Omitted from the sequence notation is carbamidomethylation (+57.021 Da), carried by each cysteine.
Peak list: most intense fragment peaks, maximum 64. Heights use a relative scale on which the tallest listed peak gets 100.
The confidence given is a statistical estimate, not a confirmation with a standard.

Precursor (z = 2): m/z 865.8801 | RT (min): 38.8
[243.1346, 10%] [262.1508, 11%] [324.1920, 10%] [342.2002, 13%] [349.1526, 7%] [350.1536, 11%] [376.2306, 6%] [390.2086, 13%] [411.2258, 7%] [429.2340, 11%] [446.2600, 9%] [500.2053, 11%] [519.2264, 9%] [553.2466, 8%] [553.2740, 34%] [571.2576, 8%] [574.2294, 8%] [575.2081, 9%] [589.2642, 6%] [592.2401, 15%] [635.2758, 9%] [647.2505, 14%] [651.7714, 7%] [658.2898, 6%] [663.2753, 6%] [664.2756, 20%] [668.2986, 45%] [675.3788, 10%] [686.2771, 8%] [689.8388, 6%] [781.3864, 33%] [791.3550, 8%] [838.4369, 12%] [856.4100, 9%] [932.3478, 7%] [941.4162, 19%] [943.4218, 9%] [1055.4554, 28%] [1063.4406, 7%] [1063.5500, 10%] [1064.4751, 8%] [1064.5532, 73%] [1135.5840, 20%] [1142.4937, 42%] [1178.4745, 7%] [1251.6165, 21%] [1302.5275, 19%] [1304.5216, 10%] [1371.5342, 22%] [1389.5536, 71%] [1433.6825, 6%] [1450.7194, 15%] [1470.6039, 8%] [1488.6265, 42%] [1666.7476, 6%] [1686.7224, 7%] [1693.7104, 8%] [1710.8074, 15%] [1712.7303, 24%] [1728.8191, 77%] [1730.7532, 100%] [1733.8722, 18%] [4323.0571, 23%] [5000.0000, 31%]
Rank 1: ELVSCSNCLDYQSR
P(correct): 99%
Share of listed intensity explained: 52% | Cleavages seen: 11 of 13 | Measured neutral mass: 1729.746 Da | Order not shown by the fragments: E1-L2, S13-R14
Peak assignments: y2 = 262.1508, y3 = 390.2086, y4 = 553.2740, y5 = 668.2986, y6 = 781.3864, y7 = 941.4162, y8 = 1055.4554, y9 = 1142.4937, y10 = 1302.5275, y10²⁺ = 651.7714, y11 = 1389.5536, y12 = 1488.6265, b2 = 243.1346, b3 = 342.2002, b4 = 429.2340, b5 = 589.2642, b9 = 1063.4406, b10 = 1178.4745, y8-H2O²⁺ = 519.2264, y11-H2O = 1371.5342, y11-H2O²⁺ = 686.2771, y12-H2O = 1470.6039, b3-H2O = 324.1920, b4-H2O = 411.2258, b5-H2O = 571.2576, b6-H2O = 658.2898, b8-H2O = 932.3478, precursor = 1730.7532

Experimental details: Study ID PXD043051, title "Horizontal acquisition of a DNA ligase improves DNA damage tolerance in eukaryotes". Origin (species): Adineta vaga. The sample was digested using trypsin. Acquisition was done on timsTOF Pro.